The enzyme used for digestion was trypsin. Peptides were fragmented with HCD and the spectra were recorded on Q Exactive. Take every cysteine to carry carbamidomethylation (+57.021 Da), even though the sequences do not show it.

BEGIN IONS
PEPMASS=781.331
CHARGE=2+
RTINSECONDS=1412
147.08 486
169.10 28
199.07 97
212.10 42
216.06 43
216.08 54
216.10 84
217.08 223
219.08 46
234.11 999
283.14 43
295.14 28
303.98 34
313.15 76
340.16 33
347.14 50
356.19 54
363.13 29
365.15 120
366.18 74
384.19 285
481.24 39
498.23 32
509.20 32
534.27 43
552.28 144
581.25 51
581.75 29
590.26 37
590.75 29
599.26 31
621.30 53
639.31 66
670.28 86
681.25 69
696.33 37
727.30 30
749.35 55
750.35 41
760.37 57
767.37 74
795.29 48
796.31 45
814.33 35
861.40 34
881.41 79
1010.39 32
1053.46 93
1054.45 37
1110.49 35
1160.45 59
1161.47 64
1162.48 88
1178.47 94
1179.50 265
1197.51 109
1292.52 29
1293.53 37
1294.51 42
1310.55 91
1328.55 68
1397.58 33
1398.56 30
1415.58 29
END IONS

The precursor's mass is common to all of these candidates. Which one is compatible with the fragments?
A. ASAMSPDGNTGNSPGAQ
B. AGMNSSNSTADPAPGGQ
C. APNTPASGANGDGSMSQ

C

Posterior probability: 99%
Marked peaks:
ion	m/z
y1	147.08
b2	169.10
internal PN	212.10
y2-NH3	217.08
internal SM	219.08
y2	234.11
b3	283.14
internal PNT-H2O	295.14
internal PNT	313.15
y3-H2O	347.14
a4	356.19
internal GSMS	363.13
y3	365.15
b4-H2O	366.18
b4	384.19
b5	481.24
internal PASGAN	498.23
y5	509.20
b6-H2O	534.27
b6	552.28
b7-H2O	621.30
b7	639.31
y7	681.25
b8	696.33
b9-H2O	749.35
b9-NH3	750.35
b9	767.37
y8	795.29
b10	881.41
y11	1010.39
b12	1053.46
b13	1110.49
y13-H2O	1160.45
y13	1178.47
b14-H2O	1179.50
b14	1197.51
b15-H2O	1310.55
b15	1328.55
b16-H2O	1397.58
b16-NH3	1398.56
b16	1415.58